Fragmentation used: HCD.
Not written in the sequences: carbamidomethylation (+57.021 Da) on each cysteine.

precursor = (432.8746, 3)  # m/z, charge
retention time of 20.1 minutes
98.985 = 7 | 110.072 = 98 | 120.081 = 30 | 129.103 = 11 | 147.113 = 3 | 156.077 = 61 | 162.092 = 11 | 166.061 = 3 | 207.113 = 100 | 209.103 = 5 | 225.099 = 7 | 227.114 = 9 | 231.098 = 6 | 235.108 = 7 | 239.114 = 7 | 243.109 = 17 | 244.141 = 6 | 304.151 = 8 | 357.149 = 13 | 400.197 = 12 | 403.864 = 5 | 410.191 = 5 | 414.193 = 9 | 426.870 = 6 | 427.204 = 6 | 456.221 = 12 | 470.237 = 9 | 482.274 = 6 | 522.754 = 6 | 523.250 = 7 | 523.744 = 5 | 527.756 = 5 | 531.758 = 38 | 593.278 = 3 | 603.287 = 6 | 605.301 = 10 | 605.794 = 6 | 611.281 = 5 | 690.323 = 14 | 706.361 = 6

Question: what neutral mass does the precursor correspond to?
A neutral mass of 1295.602 Da follows from (m/z − 1.00728) × 3.

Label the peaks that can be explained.
ion	m/z
y1	156.077
y2	243.109
y3	357.149
y4	470.237
y5++	304.151
y7++	410.191
y9++	531.758
y10+++	403.864
b2	235.108
b6	690.323
b7++	414.193
b9++	527.756
y2-H2O	225.099
y9-H2O++	522.754
y9-NH3++	523.250
a2	207.113
precursor-H2O+++	426.870
precursor-NH3+++	427.204
internal SR	244.141
internal SRPD	456.221
imm H	110.072
imm F	120.081

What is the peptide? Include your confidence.
  SFSRPDHLNSH, confident, 99%